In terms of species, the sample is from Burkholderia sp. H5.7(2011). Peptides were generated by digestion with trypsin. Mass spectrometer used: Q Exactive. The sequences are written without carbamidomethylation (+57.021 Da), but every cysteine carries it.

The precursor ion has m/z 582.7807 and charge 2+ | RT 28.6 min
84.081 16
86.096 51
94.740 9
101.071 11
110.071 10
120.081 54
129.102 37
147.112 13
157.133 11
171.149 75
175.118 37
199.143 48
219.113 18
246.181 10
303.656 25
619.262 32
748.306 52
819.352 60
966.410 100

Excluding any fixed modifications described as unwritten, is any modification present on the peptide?
No modification to report.

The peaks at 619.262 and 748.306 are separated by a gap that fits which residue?
Measured gap 129.044 versus residue mass 129.043: a match to glutamate (E).

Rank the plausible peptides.
* VVFAEGEEER (confidence 0.99)

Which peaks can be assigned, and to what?
175.118: y1
619.262: y5
748.306: y6
819.352: y7
966.410: y8
199.143: b2
171.149: a2
219.113: internal FA
120.081: imm F

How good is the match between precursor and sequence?
The calculated m/z is 582.7802, so the error is +0.8 ppm.

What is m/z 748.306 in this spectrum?
The ion y6 gives the peak at m/z 748.306; it corresponds to the last 6 residues (EGEEER), charge 1+.

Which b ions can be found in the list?
b2.